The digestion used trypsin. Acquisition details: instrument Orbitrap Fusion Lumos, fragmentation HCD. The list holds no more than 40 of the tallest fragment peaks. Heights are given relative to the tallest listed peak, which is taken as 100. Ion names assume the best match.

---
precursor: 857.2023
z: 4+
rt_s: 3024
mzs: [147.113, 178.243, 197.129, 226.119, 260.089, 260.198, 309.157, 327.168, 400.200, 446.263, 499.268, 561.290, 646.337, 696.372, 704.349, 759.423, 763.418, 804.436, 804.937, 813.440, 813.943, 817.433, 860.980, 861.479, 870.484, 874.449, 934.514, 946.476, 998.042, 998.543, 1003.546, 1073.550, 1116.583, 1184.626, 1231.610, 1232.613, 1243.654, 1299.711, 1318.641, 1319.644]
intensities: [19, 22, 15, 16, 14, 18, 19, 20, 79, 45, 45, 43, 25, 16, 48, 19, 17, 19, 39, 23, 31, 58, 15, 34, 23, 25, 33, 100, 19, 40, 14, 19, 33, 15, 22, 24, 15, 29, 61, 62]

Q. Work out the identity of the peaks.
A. 147.113 (y1), 260.198 (y2), 446.263 (y4), 561.290 (y5), 704.349 (y6), 817.433 (y7), 946.476 (y8), 1116.583 (y10), 1231.610 (y11), 1318.641 (y12), 400.200 (b3), 499.268 (b4), 646.337 (b5), 759.423 (b6), 874.449 (b7), 1299.711 (b11), 813.440 (b14++), 998.042 (b17++), 804.436 (b14-H2O++), 860.980 (b15-H2O++), 197.129 (internal-PV), 226.119 (internal-PQ), 260.089 (internal-SDG), 309.157 (internal-TPQ-H2O), 327.168 (internal-TPQ), 696.372 (internal-PQTLQQ), 813.943 (b14++ 13C), 998.543 (b17++ 13C), 1232.613 (y11 13C), 1319.644 (y12 13C)

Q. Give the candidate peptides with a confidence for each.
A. {"VYHVFLDKPVTPQTLQQISDGIELE[Methyl]DGEIK": 0.90}

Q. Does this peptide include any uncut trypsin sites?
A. There are none.

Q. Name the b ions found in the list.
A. b3, b4, b5, b6, b7, b11, b14 and b17.